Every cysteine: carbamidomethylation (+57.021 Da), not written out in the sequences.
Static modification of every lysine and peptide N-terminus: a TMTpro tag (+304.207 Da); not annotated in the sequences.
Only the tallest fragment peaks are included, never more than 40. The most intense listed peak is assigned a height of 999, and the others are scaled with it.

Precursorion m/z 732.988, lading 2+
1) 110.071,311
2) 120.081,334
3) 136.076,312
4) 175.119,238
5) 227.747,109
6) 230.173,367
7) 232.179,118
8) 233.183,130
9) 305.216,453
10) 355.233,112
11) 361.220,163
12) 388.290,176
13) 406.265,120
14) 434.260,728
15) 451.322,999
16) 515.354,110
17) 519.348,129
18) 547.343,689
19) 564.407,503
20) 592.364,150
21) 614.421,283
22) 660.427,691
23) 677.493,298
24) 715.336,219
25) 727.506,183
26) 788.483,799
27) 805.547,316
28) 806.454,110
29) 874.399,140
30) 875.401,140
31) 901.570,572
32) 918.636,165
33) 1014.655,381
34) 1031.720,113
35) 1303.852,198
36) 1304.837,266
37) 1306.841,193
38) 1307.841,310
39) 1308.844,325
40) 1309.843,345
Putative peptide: EILQIIK
Confidence: 35%
Lower-ranked matches: ELIQLIK (confidence 20%); EILQLLK (confidence 20%); EIIQLLK (confidence 15%)
The I/L forms fit the peaks equally well.
Observed mass: 1463.961 Da
Labelled peaks under the best match: {"y1": 451.322, "y2": 564.407, "y3": 677.493, "y4": 805.547, "y5": 918.636, "y6": 1031.720, "b1": 434.260, "b2": 547.343, "b3": 660.427, "b4": 788.483, "b5": 901.570, "b6": 1014.655, "a1": 406.265, "a2": 519.348, "internal-ILQ": 355.233, "intact tag": 305.216}

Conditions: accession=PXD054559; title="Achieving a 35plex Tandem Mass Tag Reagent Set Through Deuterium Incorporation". Sample organism: Homo sapiens. The sample: material: cells. The digesting enzyme was trypsin. The fragments were produced by HCD.